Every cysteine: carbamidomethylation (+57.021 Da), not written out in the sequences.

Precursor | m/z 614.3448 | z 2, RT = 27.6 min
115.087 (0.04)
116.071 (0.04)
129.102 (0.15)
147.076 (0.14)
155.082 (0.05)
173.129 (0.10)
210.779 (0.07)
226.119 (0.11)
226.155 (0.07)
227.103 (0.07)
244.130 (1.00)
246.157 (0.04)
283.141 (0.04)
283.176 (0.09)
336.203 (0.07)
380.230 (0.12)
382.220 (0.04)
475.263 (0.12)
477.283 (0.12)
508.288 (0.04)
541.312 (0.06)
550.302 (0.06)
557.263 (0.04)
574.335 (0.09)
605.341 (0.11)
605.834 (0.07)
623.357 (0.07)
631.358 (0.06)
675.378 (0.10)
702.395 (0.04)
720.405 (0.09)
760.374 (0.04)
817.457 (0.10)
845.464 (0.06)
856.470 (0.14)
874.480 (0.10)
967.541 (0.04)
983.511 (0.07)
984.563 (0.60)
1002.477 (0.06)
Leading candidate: KPQGPPPPGKPQ
Match probability: 0.99
Other contenders: -
Bonds covered: 10 of 11 | Measured neutral mass: 1226.675 Da | Stretches of unproven order: P8-G9
What each peak is: 244.130 = y2 | 984.563 = b10 | 856.470 = b9 | 147.076 = y1 | 380.230 = int PPGK | 477.283 = int PPPGK | 226.119 = y2-H2O | 605.341 = b6 | 817.457 = y8 | 874.480 = y9 | 574.335 = int PPPPGK | 720.405 = y7 | 283.176 = int PGK | 623.357 = y6 | 605.834 = precursor-NH3 2+ | 226.155 = b2 | 336.203 = b3-H2O | 227.103 = y2-NH3 | 541.312 = b11 2+ | 550.302 = y11 2+ | 155.082 = int GP | 283.141 = int PQG | 967.541 = b10-NH3 | 508.288 = b5 | 702.395 = b7

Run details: The sample originates from Homo sapiens. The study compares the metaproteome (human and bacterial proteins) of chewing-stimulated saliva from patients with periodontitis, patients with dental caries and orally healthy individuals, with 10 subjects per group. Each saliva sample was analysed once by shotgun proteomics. Recorded for this sample: material: stimulated saliva; extract: LysC and trypsin digest; method: nano-LC C18 reversed phase, Q Exactive HF, top12 DDA HCD. Which fragmentation method? HCD.